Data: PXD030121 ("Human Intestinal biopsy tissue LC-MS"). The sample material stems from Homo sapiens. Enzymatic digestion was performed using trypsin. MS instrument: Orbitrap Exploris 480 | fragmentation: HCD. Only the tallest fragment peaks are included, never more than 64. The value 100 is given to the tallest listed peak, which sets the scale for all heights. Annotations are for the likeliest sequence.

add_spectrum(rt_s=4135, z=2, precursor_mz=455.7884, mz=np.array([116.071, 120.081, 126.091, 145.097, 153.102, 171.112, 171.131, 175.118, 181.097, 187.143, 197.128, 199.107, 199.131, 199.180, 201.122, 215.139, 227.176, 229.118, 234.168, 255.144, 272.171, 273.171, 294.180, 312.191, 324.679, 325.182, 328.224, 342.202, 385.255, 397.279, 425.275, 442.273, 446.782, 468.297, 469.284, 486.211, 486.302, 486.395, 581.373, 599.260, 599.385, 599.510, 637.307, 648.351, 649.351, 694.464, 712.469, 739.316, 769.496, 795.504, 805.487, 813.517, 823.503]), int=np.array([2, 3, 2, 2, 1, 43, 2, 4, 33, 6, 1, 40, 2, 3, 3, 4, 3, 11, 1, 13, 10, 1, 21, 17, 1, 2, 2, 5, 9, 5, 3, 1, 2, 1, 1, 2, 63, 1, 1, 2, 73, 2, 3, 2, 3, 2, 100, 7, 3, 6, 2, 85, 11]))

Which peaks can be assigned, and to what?
175.12 -> y1 | 272.17 -> y2 | 385.26 -> y3 | 486.30 -> y4 | 599.39 -> y5 | 712.47 -> y6 | 813.52 -> y7 | 199.11 -> b2 | 312.19 -> b3 | 425.28 -> b4 | 255.14 -> y2-NH3 | 581.37 -> y5-H2O | 694.46 -> y6-H2O | 795.50 -> y7-H2O | 181.10 -> b2-H2O | 294.18 -> b3-H2O | 171.11 -> a2 | 397.28 -> a4 | 446.78 -> precursor-H2O^2 | 187.14 -> int TL-CO | 197.13 -> int TL-H2O | 199.18 -> int LL-CO | 215.14 -> int TL | 227.18 -> int LL | 328.22 -> int TLL

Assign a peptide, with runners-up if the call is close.
PTLLTLPR (prob. 0.99)

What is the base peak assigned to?
That's y6 at m/z 712.469, in other words the last 6 residues (LLTLPR), charge 1+.